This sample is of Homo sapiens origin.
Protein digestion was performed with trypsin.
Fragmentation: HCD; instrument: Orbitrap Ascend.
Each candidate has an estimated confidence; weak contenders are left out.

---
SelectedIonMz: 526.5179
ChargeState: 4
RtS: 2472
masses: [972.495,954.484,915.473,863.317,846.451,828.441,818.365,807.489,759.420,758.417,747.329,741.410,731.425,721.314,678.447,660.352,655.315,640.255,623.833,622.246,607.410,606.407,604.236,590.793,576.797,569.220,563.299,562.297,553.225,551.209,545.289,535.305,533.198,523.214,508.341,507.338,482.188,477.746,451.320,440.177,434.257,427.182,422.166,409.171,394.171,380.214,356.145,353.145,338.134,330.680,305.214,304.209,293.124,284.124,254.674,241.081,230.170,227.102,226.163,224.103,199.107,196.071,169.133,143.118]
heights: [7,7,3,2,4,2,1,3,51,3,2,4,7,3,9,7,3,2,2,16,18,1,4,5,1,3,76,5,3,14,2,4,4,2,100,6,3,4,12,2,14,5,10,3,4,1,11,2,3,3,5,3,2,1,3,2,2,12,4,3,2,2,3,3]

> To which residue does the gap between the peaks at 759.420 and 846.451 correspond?
A gap of 87.031 fits serine (S), residue mass 87.032.

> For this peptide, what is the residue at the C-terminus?
Lysine, i.e. K.

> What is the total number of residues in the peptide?
A total of 14 residues.

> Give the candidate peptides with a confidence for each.
- (tmtpro)-EEPVSS(ph)GPEEAVGK(tmtpro)	near certain

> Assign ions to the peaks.
508.341	y2
563.299	b2
759.420	b4
607.410	y3
434.257	b1
451.320	y1
227.102	internal-EP
356.145	internal-PEE
678.447	y4
731.425	a4
972.495	b7-H3PO4
660.352	b3
305.214	tag ion
427.182	internal-PEEA
535.305	a2
226.163	y1++
741.410	b4-H2O
846.451	b5
254.674	y2++
338.134	internal-PEE-H2O
915.473	b6-H3PO4
304.209	y3++
807.489	y5
545.289	b2-H2O
623.833	y10-H3PO4++
199.107	internal-EP-CO
828.441	b5-H2O
284.124	internal-GPE

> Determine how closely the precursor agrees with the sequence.
We calculate m/z 526.5180, so the error is -0.2 ppm.

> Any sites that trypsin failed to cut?
None were missed.